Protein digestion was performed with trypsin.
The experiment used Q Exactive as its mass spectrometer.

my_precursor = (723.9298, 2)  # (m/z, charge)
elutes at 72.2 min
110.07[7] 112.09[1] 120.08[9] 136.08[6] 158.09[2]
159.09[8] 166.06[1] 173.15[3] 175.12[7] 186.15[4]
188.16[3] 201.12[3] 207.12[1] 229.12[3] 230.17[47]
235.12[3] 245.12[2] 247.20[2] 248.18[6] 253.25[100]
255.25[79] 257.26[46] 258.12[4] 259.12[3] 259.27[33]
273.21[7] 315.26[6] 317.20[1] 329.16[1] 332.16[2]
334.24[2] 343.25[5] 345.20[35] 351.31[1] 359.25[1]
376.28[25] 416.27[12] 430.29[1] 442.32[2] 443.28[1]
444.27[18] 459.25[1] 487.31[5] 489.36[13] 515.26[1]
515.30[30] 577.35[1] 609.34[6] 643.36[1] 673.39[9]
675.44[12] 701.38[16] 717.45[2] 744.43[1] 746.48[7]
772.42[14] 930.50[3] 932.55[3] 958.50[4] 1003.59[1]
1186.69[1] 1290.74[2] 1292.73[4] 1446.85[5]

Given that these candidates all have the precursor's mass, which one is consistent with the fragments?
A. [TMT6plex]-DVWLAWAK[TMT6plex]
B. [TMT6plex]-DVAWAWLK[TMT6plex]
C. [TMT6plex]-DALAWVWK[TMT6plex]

B fits best. The counts of b and y ions that match are 4 for A, 12 for B and 2 for C.

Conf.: almost certain
Fragment assignments:
159.09  imm W
230.17  cleaved tag
317.20  a1
329.16  int(AWA)
345.20  b1
359.25  y1-17
376.28  y1
416.27  a2
444.27  b2
487.31  a3
489.36  y2
515.30  b3
673.39  a4
675.44  y3
701.38  b4
744.43  a5
746.48  y4
772.42  b5
930.50  a6
932.55  y5
958.50  b6
1003.59  y6
1446.85  precursor